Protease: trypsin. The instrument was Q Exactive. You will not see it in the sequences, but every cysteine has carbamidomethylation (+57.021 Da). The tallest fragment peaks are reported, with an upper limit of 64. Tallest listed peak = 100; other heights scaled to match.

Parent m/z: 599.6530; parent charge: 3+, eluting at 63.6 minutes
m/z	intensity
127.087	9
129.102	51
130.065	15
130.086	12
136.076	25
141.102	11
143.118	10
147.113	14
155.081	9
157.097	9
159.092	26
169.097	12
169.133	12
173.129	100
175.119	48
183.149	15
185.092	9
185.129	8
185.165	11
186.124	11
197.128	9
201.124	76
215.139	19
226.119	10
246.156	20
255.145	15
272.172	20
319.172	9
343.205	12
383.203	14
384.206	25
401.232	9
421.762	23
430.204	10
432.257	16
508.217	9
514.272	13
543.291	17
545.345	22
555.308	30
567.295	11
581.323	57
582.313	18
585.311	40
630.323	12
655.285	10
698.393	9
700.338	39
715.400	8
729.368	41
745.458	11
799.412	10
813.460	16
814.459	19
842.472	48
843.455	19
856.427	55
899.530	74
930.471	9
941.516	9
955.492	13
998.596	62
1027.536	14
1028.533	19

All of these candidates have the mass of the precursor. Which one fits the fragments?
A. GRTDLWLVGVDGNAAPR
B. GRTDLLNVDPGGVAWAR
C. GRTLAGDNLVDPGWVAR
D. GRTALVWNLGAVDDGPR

GRTDLWLVGVDGNAAPR, candidate A. Count of matched b and y ions: 12 for A, 6 for B, 2 for C and 2 for D.

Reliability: near certain
Interpreted peaks: 159.092: imm(W) | 175.119: y1 | 255.145: y2-NH3 | 272.172: y2 | 343.205: y3 | 430.204: b4 | 543.291: b5 | 585.311: y6 | 700.338: y7 | 729.368: b6 | 799.412: y8 | 856.427: y9 | 941.516: b8 | 955.492: y10